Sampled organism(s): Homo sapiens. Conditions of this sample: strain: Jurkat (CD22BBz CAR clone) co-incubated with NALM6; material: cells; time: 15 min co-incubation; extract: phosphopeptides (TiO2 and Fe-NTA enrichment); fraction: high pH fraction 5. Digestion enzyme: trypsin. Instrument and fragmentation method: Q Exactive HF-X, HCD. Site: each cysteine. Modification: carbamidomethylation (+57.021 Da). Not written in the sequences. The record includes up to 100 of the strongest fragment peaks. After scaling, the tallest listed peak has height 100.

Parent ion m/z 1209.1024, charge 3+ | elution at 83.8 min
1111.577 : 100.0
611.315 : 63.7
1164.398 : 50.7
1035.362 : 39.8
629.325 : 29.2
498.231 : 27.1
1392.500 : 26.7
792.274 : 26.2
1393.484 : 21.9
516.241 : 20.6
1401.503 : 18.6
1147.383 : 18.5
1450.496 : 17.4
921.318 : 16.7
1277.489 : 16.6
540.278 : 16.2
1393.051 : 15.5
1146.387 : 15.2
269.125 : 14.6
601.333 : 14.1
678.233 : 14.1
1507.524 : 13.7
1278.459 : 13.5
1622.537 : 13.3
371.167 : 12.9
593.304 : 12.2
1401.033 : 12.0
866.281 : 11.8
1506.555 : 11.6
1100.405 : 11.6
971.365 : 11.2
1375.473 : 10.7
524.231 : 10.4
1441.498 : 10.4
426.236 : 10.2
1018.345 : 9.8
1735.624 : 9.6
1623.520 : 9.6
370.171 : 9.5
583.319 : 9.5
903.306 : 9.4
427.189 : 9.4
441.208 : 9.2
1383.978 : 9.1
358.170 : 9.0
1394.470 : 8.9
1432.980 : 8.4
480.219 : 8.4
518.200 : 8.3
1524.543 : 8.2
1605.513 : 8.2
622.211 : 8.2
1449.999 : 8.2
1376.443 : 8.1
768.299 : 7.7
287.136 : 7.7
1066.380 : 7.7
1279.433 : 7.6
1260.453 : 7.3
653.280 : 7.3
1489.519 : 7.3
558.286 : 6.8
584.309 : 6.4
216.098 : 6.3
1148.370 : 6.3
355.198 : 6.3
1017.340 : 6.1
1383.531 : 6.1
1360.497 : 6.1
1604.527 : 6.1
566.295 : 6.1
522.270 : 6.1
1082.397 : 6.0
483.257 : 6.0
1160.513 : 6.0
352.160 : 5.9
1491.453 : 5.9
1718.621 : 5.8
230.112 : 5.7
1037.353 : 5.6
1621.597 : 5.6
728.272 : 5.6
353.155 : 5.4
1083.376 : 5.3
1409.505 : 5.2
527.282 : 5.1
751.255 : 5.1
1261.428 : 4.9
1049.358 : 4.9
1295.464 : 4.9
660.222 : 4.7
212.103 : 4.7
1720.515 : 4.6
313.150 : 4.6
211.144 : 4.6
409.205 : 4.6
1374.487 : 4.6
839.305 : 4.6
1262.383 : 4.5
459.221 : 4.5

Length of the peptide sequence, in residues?
The peptide is 32 residues long.

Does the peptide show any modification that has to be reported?
Yes, as follows: phosphorylation on S12, phosphorylation on S16 and oxidation on M29.

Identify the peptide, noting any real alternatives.
GASAATGIPLES[+79.9663]DEDS[+79.9663]NDNDNDIENENCM[+15.9949]HTN
Conf.: firm

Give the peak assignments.
611.315 b8-H2O | 1164.398 y9 | 1035.362 y8 | 629.325 b8 | 498.231 b7-H2O | 1392.500 y11 | 792.274 y6 | 516.241 b7 | 1147.383 y9-NH3 | 1450.496 y24-H3PO4^2+ 13C | 921.318 y7 | 1277.489 y10 | 1146.387 y9-H2O | 269.125 b4-H2O | 601.333 a8 | 678.233 y5 | 371.167 y3 | 1506.555 y12 | 1100.405 y9-CH4SO | 971.365 y8-CH4SO | 1375.473 y11-NH3 | 1018.345 y8-NH3 | 1735.624 y14 | 903.306 y7-H2O | 441.208 b6-H2O | 358.170 b5 | 518.200 y4 | 622.211 internal PLES[+79.9663]D | 1449.999 y24-H3PO4^2+ | 287.136 b4 | 1260.453 y10-NH3 | 1489.519 y12-NH3 | 216.098 b3 | 1017.340 y8-H2O | 1718.621 y14-NH3 | 230.112 internal ASA | 1621.597 y13 | 353.155 y3-H2O | 751.255 internal PLES[+79.9663]DE | 660.222 y5-H2O | 212.103 internal ASA-H2O | 211.144 internal IP | 1374.487 y11-H2O | 459.221 b6

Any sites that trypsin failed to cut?
Missed sites: 0.

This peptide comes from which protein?
Ubiquitin carboxyl-terminal hydrolase 15 (USP15, Q9Y4E8), residues 950 to 981.

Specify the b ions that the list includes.
b3, b4, b5, b6, b7 and b8.

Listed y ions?
y3, y4, y5, y6, y7, y8, y9, y10, y11, y12, y13 and y14.